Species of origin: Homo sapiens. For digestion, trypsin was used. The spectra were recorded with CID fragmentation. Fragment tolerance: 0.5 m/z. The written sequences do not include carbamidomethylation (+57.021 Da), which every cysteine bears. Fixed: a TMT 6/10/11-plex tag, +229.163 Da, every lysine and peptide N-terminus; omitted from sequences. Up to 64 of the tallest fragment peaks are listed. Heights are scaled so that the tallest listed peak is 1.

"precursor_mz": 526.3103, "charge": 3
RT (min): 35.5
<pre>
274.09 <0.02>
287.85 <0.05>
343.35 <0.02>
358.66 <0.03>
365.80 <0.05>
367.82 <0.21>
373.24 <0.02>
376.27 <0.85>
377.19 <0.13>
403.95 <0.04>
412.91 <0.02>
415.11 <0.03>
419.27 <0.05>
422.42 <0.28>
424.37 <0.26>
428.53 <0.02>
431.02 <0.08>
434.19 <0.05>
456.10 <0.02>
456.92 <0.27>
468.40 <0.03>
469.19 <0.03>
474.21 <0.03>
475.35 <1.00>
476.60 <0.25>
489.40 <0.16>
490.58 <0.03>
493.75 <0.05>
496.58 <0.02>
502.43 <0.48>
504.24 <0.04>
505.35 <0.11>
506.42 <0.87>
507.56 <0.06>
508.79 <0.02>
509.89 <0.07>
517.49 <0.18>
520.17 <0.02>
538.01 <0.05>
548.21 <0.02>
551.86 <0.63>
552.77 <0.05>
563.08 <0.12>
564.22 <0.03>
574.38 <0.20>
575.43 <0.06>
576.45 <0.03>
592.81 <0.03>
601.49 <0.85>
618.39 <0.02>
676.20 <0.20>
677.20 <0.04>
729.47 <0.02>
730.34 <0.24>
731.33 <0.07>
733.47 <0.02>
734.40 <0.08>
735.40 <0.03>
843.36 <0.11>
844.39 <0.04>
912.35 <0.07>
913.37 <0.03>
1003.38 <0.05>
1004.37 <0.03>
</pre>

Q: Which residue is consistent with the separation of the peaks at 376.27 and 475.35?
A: For a gap of 99.08, the match is valine (V), with residue mass 99.07.

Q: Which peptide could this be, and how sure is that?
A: {"TNEGVLCVVK": 0.99}

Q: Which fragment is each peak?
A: b5²⁺ (365.80) | y4²⁺ (367.82) | y1 (376.27) | y1 iso1 (377.19) | b6²⁺ (422.42) | y5²⁺ (424.37) | y2 (475.35) | y7²⁺ or b7²⁺ (502.43) | b8²⁺ (551.86) | y3 (574.38) | y3 iso1 (575.43) | b9²⁺ (601.49) | b5 (730.34) | b5 iso1 (731.33) | y4 (734.40) | y4 iso1 (735.40) | b6 (843.36) | b6 iso1 (844.39) | b7 (1003.38) | b7 iso1 (1004.37)

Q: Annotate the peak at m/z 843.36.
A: The annotation at m/z 843.36 is b6, which stands for the first 6 residues (TNEGVL), charge 1+.

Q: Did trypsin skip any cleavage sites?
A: Zero.